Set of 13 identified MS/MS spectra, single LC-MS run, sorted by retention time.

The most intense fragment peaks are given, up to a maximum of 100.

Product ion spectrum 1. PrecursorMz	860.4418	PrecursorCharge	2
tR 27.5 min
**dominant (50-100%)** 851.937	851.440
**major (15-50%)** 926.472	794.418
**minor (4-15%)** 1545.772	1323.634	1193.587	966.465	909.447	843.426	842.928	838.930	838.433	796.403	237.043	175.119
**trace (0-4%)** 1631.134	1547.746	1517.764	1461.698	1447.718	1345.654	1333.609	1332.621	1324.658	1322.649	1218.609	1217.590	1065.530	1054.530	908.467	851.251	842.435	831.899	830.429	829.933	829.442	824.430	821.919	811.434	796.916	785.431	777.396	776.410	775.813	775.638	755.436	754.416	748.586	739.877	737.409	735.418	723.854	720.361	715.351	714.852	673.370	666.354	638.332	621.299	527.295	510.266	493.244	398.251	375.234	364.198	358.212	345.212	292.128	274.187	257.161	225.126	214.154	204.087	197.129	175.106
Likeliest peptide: QLREQVGDQYQTVR (almost certain)
PTMs: none
Mass error: -0.6 ppm
Bonds covered: 13 of 13
Annotation:
y1 175.119
y2 274.187
y3 375.234
y5 666.354
y6 794.418
y7 909.447
y8 966.465
y9 1065.530
y10 1193.587
y11 1322.649
y12 2+ 739.877
y13 2+ 796.403
b3 398.251
b4 527.295
b6 754.416
b7 811.434
b8 926.472
b9 1054.530
b10 1217.590
b11 1345.654
b12 2+ 723.854
b13 1545.772
y2-NH3 257.161
y3-NH3 358.212
y6-H2O 776.410
y6-NH3 777.396
y12-NH3 1461.698
b2-NH3 225.126
b4-NH3 510.266
b5-NH3 638.332
b8-H2O 908.467
b12-H2O 2+ 714.852
b12-NH3 2+ 715.351
a2 214.154
a13 1517.764
precursor-H2O 2+ 851.440
precursor-NH3 2+ 851.937
int QY 292.128
y13 2+ iso1 796.916
b10 iso1 1218.609
y11 iso1 1323.634
y11 iso2 1324.658

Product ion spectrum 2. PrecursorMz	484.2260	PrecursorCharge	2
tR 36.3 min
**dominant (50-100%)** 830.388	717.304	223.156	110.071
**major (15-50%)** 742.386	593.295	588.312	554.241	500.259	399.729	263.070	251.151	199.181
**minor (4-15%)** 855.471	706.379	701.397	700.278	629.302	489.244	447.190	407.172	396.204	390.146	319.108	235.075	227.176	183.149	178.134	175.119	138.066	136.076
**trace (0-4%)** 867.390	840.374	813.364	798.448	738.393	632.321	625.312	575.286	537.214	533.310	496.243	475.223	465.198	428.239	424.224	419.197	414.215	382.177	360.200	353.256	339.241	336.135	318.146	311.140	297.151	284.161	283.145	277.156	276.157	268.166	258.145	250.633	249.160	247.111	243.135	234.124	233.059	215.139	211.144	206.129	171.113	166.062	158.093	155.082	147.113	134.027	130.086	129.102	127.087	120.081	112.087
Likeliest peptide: HLYFAC[+58.0055]R (highly likely)
Annotation:
y1 175.119
y2 336.135
y3 407.172
y4 554.241
y5 717.304
y6 830.388
b2 251.151
b3 414.215
b5 632.321
y1-NH3 158.093
y2-NH3 319.108
y3-NH3 390.146
y4-NH3 537.214
y5-NH3 700.278
y6-NH3 813.364
b3-H2O 396.204
a2 223.156
precursor-H2O 2+ 475.223
int AC[+58.0055] 233.059
int LY-CO 249.160
int LY 277.156
int YF-CO 283.145
int YF 311.140
int YFA 382.177
int LYF 424.224
imm. H 110.071
imm. R-NH3 112.087
imm. F 120.081
imm. Y 136.076

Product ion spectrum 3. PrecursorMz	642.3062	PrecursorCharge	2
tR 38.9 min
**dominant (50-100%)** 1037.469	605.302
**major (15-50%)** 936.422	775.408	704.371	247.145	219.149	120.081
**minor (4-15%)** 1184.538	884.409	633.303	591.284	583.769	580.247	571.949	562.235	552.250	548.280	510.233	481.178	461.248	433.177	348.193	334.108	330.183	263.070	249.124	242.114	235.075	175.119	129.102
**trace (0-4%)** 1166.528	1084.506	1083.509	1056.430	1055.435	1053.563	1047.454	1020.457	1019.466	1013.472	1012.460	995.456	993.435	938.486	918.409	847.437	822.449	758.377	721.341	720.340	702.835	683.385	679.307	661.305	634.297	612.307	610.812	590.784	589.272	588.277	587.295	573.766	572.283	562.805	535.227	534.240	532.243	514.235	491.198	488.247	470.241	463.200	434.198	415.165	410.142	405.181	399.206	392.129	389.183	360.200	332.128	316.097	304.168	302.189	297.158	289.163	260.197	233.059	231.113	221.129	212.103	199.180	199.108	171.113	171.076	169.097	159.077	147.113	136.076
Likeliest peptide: VFTC[+58.0055]AVGSTANR (highly likely)
Annotation:
y1 175.119
y2 289.163
y3 360.200
y4 461.248
y5 548.280
y6 605.302
y7 704.371
y8 775.408
y9 936.422
y10 1037.469
y11 1184.538
b2 247.145
b3 348.193
b5 580.247
b6 679.307
b10 995.456
y6-H2O 587.295
y6-NH3 588.277
y8-NH3 758.377
y9-H2O 918.409
y10-H2O 1019.466
y10-H2O 2+ 510.233
y11-H2O 1166.528
y11-H2O 2+ 583.769
b3-H2O 330.183
b4-H2O 491.198
b5-H2O 562.235
b6-H2O 661.305
a2 219.149
a5 552.250
precursor-H2O 2+ 633.303
int AV 171.113
int FT-CO 221.129
int FT-H2O 231.113
int C[+58.0055]A 233.059
int TC[+58.0055]-CO 235.075
int FT 249.124
int TC[+58.0055] 263.070
int TC[+58.0055]A-H2O 316.097
int C[+58.0055]AV 332.128
int TC[+58.0055]A 334.108
int FTC[+58.0055]-H2O 392.129
int FTC[+58.0055] 410.142
int TC[+58.0055]AV 433.177
int FTC[+58.0055]A 481.178
imm. F 120.081
y6-NH3 iso1 589.272
y10-H2O iso1 1020.457

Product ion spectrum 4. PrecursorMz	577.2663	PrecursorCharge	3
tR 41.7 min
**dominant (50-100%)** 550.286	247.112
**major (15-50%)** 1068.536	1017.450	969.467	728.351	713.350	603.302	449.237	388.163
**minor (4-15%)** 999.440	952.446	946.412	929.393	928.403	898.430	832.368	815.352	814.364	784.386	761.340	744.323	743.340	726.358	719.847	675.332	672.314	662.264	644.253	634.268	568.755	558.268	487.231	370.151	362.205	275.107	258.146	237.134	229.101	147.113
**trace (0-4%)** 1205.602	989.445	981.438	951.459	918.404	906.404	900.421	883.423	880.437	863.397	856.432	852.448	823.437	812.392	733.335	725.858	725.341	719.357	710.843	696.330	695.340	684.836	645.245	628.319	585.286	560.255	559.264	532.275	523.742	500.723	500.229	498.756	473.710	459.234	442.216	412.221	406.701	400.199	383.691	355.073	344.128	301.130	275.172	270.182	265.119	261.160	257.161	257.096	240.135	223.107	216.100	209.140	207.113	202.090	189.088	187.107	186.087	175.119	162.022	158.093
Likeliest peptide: C[+58.0055]LSYHVANAYTSSQK (highly likely)
Annotation:
y1 147.113
y2 275.172
y3 362.205
y4 449.237
y5 550.286
y6 713.350
y7 784.386
y8 898.430
y9 969.467
y10 1068.536
y11 1205.602
y11 2+ 603.302
y12 2+ 684.836
y13 2+ 728.351
b2 275.107
b5 662.264
b7 832.368
b8 946.412
b8 2+ 473.710
b9 1017.450
y2-H2O 257.161
y2-NH3 258.146
y5-H2O 532.275
y6-H2O 695.340
y7-H2O 2+ 383.691
y9-H2O 951.459
y9-NH3 952.446
b2-H2O 257.096
b3-H2O 344.128
b5-H2O 644.253
b7-H2O 814.364
b8-H2O 928.403
b8-NH3 929.393
b9-H2O 999.440
a2 247.112
a5 634.268
a8 918.404
a9 989.445
int AN-CO 158.093
int AN 186.087
int TS 189.088
int HV-CO 209.140
int SQ 216.100
int HV 237.134
int YT 265.119
int YH 301.130
int SYH-H2O 370.151
int SYH 388.163
int YHV 400.199
int SYHV 487.231
b5-H2O iso1 645.245

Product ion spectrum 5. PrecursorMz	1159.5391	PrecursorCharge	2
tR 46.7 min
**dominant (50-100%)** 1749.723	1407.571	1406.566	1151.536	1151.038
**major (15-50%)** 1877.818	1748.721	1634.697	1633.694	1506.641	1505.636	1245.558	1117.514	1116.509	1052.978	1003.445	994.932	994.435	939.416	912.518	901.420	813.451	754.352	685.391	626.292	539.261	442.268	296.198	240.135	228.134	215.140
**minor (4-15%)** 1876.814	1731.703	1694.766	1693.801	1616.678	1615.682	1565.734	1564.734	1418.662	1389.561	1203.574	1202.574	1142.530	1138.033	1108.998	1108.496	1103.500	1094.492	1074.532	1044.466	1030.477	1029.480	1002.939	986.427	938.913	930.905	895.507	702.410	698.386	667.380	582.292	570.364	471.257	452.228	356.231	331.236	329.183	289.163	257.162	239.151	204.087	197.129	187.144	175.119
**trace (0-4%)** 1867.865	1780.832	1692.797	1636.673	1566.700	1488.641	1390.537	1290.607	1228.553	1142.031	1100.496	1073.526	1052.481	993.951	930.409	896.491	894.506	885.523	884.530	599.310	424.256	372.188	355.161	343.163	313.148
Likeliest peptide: LTVQKDQVC[+58.0055]ESQFQSSYNR (highly likely)
Annotation:
y1 175.119
y2 289.163
y3 452.228
y4 539.261
y5 626.292
y6 754.352
y7 901.420
y8 1029.480
y9 1116.509
y10 1245.558
y11 1406.566
y12 1505.636
y13 1633.694
y14 1748.721
y15 1876.814
y15 2+ 938.913
y16 2+ 1002.939
y17 2+ 1052.481
b2 215.140
b4 442.268
b5 570.364
b6 685.391
b7 813.451
b8 912.518
b9 1073.526
b10 1202.574
b13 1564.734
b14 1692.797
y13-H2O 1615.682
y13-NH3 1616.678
y14-NH3 1731.703
y15-NH3 2+ 930.409
y16-NH3 2+ 994.435
y18-NH3 2+ 1094.492
b2-H2O 197.129
b3-H2O 296.198
b4-H2O 424.256
b6-H2O 667.380
b8-H2O 894.506
a2 187.144
a8 884.530
precursor-NH3 2+ 1151.038
int VQ 228.134
int QK 257.162
int TVQ 329.183
int DQV 343.163
int VQK 356.231
int QKD 372.188
int VQKD 471.257
a8 iso1 885.523
y15-NH3 2+ iso1 930.905
y16-NH3 2+ iso1 994.932
y8 iso1 1030.477
y9 iso1 1117.514
precursor-NH3 2+ iso1 1151.536
b10 iso1 1203.574
y11 iso1 1407.571
b13 iso1 1565.734
y13 iso1 1634.697

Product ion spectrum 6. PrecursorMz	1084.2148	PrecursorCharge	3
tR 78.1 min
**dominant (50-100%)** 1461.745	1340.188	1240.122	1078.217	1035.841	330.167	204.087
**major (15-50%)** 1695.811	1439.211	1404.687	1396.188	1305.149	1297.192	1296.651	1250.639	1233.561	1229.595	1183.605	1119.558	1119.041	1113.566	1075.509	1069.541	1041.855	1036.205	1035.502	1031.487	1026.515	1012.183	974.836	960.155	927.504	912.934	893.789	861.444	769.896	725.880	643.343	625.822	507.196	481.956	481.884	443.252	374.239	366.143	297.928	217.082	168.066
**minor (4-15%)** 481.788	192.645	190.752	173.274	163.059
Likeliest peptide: SELLESLNKDAVKEEDSLHWQRPGDVQK (highly likely)
PTMs: none
Mass error: -1.2 ppm
Bonds covered: 13 of 27
Annotation:
y3 374.239
y6 643.343
y8 927.504
y9 1113.566
y10 1250.639
y10 2+ 625.822
y12 2+ 725.880
y19 2+ 1119.041
y21 2+ 1240.122
y22 2+ 1296.651
y23 2+ 1340.188
y24 2+ 1404.687
y26 3+ 1012.183
b2 217.082
b3 330.167
b4 443.252
b19 2+ 1069.541
b25 2+ 1439.211
y24-NH3 2+ 1396.188
b11-NH3 1183.605
b14-H2O 2+ 769.896
precursor-H2O 3+ 1078.217
y19 2+ iso1 1119.558

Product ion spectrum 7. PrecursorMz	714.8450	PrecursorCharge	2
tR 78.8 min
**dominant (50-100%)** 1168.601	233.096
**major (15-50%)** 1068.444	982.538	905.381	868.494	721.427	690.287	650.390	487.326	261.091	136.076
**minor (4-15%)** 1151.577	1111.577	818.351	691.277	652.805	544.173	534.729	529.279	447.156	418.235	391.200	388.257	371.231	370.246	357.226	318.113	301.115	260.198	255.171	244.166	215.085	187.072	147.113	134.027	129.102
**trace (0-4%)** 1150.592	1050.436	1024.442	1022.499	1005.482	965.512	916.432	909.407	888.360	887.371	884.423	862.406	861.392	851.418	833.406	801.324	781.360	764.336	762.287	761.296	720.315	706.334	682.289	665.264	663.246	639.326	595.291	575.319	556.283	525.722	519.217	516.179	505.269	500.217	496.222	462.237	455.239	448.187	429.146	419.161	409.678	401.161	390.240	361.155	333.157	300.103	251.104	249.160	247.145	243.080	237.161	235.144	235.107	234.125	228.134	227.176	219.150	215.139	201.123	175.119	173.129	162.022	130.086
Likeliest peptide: C[+58.0055]VGENFAYVQIK (highly likely)
Annotation:
y1 147.113
y2 260.198
y3 388.257
y4 487.326
y5 650.390
y6 721.427
y7 868.494
y8 982.538
y9 1111.577
y10 1168.601
b2 261.091
b3 318.113
b4 447.156
y1-H2O 129.102
y1-NH3 130.086
y3-H2O 370.246
y3-NH3 371.231
y8-NH3 965.512
y10-H2O 1150.592
y10-NH3 1151.577
b2-H2O 243.080
b3-H2O 300.103
b4-H2O 429.146
b5-NH3 544.173
b7-H2O 761.296
a1 134.027
a2 233.096
a4 419.161
precursor-NH3 2+ 706.334
int GE 187.072
int VQ 228.134
int AY 235.107
int GEN 301.115
int NFA 333.157
int YVQ 391.200
int GENF 448.187
int AYVQ 462.237
int NFAY 496.222
imm. Y 136.076
b7-H2O iso1 762.287

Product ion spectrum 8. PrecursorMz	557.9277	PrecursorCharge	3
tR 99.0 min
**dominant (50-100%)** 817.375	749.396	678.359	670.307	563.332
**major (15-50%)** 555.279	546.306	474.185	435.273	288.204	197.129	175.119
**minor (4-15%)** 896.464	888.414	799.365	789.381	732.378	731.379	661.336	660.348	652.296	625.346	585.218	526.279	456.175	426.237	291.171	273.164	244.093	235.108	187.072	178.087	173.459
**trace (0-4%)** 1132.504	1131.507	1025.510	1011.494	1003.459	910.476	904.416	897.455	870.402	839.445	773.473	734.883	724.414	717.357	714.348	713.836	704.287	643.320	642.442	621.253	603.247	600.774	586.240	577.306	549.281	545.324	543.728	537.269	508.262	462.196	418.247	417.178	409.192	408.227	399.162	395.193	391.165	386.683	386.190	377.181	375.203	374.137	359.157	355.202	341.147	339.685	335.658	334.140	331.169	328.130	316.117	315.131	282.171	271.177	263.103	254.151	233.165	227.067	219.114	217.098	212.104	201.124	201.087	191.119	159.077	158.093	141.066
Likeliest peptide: GEEDDLTPHDKM(ox)LR (highly likely)
PTMs: oxidation on M12
Mass error: +2.6 ppm
Bonds covered: 6 of 13
Annotation:
y1 175.119
y2 288.204
y4 563.332
y4 2+ 282.171
y5 678.359
y5 2+ 339.685
b2 187.072
b3 316.117
y1-NH3 158.093
y2-NH3 271.177
y4-H2O 545.324
y4-NH3 546.306
y5-H2O 660.348
y5-NH3 661.336
y5-NH3 2+ 331.169
y13-NH3 2+ 799.365
a2 159.077
int DKM(ox) 391.165

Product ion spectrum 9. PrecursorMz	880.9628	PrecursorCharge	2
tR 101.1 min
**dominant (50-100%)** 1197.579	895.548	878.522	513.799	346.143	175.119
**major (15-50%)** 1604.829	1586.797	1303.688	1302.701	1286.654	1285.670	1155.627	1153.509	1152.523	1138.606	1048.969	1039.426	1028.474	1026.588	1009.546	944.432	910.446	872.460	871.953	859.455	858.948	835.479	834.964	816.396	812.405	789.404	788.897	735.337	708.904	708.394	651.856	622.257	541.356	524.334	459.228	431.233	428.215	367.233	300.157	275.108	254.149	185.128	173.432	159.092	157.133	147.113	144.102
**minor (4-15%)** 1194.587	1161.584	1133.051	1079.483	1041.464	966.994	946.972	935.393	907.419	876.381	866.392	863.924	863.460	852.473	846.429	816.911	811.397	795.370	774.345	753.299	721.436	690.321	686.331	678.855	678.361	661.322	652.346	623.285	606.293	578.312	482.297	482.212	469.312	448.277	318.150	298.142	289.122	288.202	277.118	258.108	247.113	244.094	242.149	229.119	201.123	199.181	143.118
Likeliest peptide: ALC[+58.0055]LFEMPTGVPLRR (highly likely)
Annotation:
y1 175.119
y4 541.356
y8 895.548
y8 2+ 448.277
y9 1026.588
y9 2+ 513.799
y10 1155.627
y10 2+ 578.312
y11 1302.701
y11 2+ 651.856
y12 2+ 708.394
y13 2+ 788.897
b2 185.128
b3 346.143
b4 459.228
b5 606.293
b6 735.337
b14 1586.797
y4-NH3 524.334
y8-NH3 878.522
y10-NH3 1138.606
y11-NH3 1285.670
a2 157.133
a3 318.150
a4 431.233
precursor-H2O 2+ 871.953
precursor-NH3 2+ 872.460
int LC[+58.0055]-CO 247.113
int GVP 254.149
int LC[+58.0055] 275.108
int FE 277.118
int GVPL 367.233
y12 2+ iso1 708.904
y13 2+ iso1 789.404
y11-NH3 iso1 1286.654
y11 iso1 1303.688

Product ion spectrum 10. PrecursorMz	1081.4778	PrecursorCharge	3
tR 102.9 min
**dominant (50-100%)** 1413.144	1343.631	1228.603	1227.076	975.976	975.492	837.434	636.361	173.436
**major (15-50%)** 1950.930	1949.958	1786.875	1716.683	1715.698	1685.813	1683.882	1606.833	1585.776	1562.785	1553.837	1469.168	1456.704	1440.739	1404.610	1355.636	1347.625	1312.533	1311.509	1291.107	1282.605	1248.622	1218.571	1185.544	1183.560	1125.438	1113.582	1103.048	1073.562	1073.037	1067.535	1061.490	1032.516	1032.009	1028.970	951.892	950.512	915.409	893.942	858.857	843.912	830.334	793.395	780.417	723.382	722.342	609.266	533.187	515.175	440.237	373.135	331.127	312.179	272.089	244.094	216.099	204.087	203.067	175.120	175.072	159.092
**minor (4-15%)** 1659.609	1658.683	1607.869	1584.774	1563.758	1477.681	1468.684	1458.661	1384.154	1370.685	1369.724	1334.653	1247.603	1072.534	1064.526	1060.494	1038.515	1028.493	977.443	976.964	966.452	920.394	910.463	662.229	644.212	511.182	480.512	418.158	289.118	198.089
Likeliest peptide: DSSQDEQSC[+58.0055]AAIYTTQLDDYLGGSPVQHR (highly likely)
Annotation:
y1 175.120
y2 312.179
y3 440.237
y5 636.361
y6 723.382
y7 780.417
y8 837.434
y9 950.512
y10 1113.582
y11 1228.603
y12 1343.631
y13 1456.704
y14 1584.774
y15 1685.813
y16 1786.875
y16 2+ 893.942
y17 1949.958
y17 2+ 975.492
y18 2+ 1032.009
y19 2+ 1067.535
y20 2+ 1103.048
y21 2+ 1183.560
y22 2+ 1227.076
y23 2+ 1291.107
y24 2+ 1355.636
y25 2+ 1413.144
b2 203.067
b4 418.158
b5 533.187
b6 662.229
b15 1658.683
y17-H2O 2+ 966.452
y22-NH3 2+ 1218.571
y23-NH3 2+ 1282.605
y25-NH3 2+ 1404.610
y26-NH3 2+ 1468.684
b3-H2O 272.089
b5-H2O 515.175
b6-H2O 644.212
a2 175.072
int SQ-H2O 198.089
int SQ 216.099
int QD 244.094
int SQD 331.127
int QDE 373.135
y18 2+ iso1 1032.516
y26-NH3 2+ iso1 1469.168
y14 iso1 1585.776
y17 iso1 1950.930

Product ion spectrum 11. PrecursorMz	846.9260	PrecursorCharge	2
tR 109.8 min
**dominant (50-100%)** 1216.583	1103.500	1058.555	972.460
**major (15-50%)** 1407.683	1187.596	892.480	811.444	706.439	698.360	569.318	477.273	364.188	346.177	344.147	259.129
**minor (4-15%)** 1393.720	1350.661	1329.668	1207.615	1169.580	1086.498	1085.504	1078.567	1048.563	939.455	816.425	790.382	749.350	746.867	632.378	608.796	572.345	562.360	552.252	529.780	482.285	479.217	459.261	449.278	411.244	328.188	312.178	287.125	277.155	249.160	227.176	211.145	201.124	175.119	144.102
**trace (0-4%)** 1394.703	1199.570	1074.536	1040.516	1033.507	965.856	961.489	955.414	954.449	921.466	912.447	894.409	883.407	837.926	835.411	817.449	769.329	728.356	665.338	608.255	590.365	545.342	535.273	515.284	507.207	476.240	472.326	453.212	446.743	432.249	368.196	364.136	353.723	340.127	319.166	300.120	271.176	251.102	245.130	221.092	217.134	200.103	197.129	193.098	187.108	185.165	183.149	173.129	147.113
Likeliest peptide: LSYLLMC[+58.0055]LESAVHR (highly likely)
Annotation:
y1 175.119
y2 312.178
y3 411.244
y4 482.285
y5 569.318
y6 698.360
y7 811.444
y8 972.460
y9 1103.500
y9 2+ 552.252
y10 1216.583
y10 2+ 608.796
y11 1329.668
y11 2+ 665.338
y12 2+ 746.867
y13 2+ 790.382
b2 201.124
b3 364.188
b4 477.273
y8-H2O 954.449
b3-H2O 346.177
b4-H2O 459.261
b5-H2O 572.345
a2 173.129
a4 449.278
precursor-H2O 2+ 837.926
int LM-CO 217.134
int LL 227.176
int LM 245.130
int YL-CO 249.160
int SY 251.102
int YL 277.155

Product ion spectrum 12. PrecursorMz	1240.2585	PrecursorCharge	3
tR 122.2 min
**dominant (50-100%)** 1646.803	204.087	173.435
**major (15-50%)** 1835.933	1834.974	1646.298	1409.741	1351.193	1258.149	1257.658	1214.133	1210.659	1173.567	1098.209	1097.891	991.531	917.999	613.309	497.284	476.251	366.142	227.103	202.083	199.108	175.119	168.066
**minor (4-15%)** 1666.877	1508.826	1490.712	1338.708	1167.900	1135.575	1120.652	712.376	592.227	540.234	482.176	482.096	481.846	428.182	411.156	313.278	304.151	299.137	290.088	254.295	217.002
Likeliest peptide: SNPEPTDYDWSTTSGVFPASAVAQGSQLLVHSVDR (highly likely)
PTMs: none
Mass error: -0.3 ppm
Bonds covered: 16 of 34
Annotation:
y1 175.119
y4 476.251
y5 613.309
y6 712.376
y11 1210.659
y12 1338.708
y13 1409.741
y14 1508.826
y16 1666.877
y18 1834.974
y18 2+ 917.999
y19 2+ 991.531
y24 2+ 1214.133
y25 2+ 1257.658
y31 2+ 1646.298
b2 202.083
b3 299.137
b4 428.182
b4-NH3 411.156
int PEPTD 540.234
int PTDYD 592.227
y25 2+ iso1 1258.149
y31 2+ iso1 1646.803

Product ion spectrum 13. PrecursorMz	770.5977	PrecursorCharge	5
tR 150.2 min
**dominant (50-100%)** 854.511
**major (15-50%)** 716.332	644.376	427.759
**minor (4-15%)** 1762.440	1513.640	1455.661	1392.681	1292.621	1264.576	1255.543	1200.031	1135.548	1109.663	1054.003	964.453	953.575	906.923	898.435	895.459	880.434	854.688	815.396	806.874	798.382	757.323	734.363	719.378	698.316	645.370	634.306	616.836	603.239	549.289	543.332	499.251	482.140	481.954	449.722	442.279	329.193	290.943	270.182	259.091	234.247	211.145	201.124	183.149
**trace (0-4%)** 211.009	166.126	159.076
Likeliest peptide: TGEEWLVTVQDTEAHVPDVYEEVLGVVPITTLGPR (highly likely)
PTMs: none
Mass error: +0.0 ppm
Bonds covered: 16 of 34
Annotation:
y3 329.193
y4 442.279
y5 543.332
y6 644.376
y8 854.511
y8 2+ 427.759
y9 953.575
y11 1109.663
b2 159.076
b5 603.239
b6 716.332
b7 815.396
b16 2+ 898.435
b19 2+ 1054.003
b20 2+ 1135.548
b21 2+ 1200.031
b22 2+ 1264.576
b6-H2O 698.316
b22-H2O 2+ 1255.543
int PI-CO 183.149
int VT 201.124
int PI 211.145
int EE 259.091
int VLG 270.182
y6 iso1 645.370

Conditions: The sample was taken from Mus musculus. Sample conditions: material: placental extracellular vesicles; time: embryonic day 10.5; extract: size exclusion chromatography EVs, gel band. enzyme=trypsin. Instrument of acquisition: Orbitrap Fusion.